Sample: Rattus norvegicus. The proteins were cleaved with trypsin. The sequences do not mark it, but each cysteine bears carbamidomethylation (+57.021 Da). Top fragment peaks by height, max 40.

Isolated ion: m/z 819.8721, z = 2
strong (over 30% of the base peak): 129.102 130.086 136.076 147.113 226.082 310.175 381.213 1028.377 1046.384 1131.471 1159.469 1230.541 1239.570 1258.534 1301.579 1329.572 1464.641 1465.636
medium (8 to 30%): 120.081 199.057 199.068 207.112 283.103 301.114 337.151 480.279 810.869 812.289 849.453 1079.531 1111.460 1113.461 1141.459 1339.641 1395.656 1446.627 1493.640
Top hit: ENGVCTEFSLVAYK with a sodium ion in place of a proton (+21.982 Da) (unlocalised) (confidence 0.90)
Assignments:
ion	m/z
imm(F)	120.081
y1-H2O	129.102
y1-NH3	130.086
imm(Y)	136.076
y1	147.113
b2-H2O	226.082
b3-H2O	283.103
b3	301.114
y2	310.175
y3	381.213
y4	480.279
p-H2O^2	810.869
b7	812.289
b9-H2O	1028.377
b9	1046.384
y9	1079.531
a10	1131.471
b10-H2O	1141.459
b10	1159.469
a11	1230.541
y10	1239.570
b11	1258.534
a12	1301.579
b12	1329.572
y12	1395.656